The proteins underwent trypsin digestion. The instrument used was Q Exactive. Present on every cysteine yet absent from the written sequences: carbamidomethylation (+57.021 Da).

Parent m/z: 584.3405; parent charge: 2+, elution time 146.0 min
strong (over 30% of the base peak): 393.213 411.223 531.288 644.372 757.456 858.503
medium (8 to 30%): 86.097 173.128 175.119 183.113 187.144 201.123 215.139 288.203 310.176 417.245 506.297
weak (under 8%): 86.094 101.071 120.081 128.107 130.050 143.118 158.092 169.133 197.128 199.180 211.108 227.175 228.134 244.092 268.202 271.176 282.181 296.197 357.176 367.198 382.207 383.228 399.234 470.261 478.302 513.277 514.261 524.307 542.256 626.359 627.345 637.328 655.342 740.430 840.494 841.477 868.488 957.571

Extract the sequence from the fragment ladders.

The 2+ precursor ion, m/z 584.3405, has neutral mass 1166.666 Da.

In the y series, reading runs from the C-terminus and begins at water plus a proton (19.018):
y1 175.119: +156.101 = R
y2 288.203: +113.084 = L/I
y3 417.245: +129.042 = E
y4 531.288: +114.043 = N
y5 644.372: +113.084 = L/I
y6 757.456: +113.084 = L/I
y7 858.503: +101.047 = T
y8 957.571: +99.068 = V
From the end of the y ladder to the whole peptide (MH+): 210.10 = a stretch that the mass alone does not identify

b ladder, starting at 1.007 for a proton, read from the N-terminus:
b(n) 211.108: +210.101 = a stretch that the mass alone does not identify
b(n) 310.176: +99.068 = V
b(n) 411.223: +101.047 = T
b(n) 524.307: +113.084 = L/I

Combined: {210.101}VTLLNELR. These steps give only the mass of each gap. Mass does not tell L from I, so L stands for either.

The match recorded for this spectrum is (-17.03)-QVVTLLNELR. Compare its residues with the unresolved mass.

210.101 = (-17.03)-QV (calculated 210.100)
Calculated mass 1166.666 Da; observed 1166.666 Da.

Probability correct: 99%
Fragment matches: 175.119 [y1], 288.203 [y2], 417.245 [y3], 531.288 [y4], 644.372 [y5], 757.456 [y6], 858.503 [y7], 957.571 [y8], 211.108 [b2], 310.176 [b3], 411.223 [b4], 524.307 [b5], 158.092 [y1-NH3], 271.176 [y2-NH3], 399.234 [y3-H2O], 513.277 [y4-H2O], 514.261 [y4-NH3], 626.359 [y5-H2O], 627.345 [y5-NH3], 740.430 [y6-NH3], 840.494 [y7-H2O], 841.477 [y7-NH3], 393.213 [b4-H2O], 506.297 [b5-H2O], 183.113 [a2], 282.181 [a3], 383.228 [a4], 173.128 [int(VT-CO)], 187.144 [int(TL-CO)], 197.128 [int(TL-H2O)], 199.180 [int(LL-CO)], 201.123 [int(VT)], 215.139 [int(TL)], 227.175 [int(LL)], 228.134 [int(LN)], 244.092 [int(NE)], 357.176 [int(LNE)], 470.261 [int(LLNE)], 86.097 [imm(L/I)], 101.071 [imm(Q)]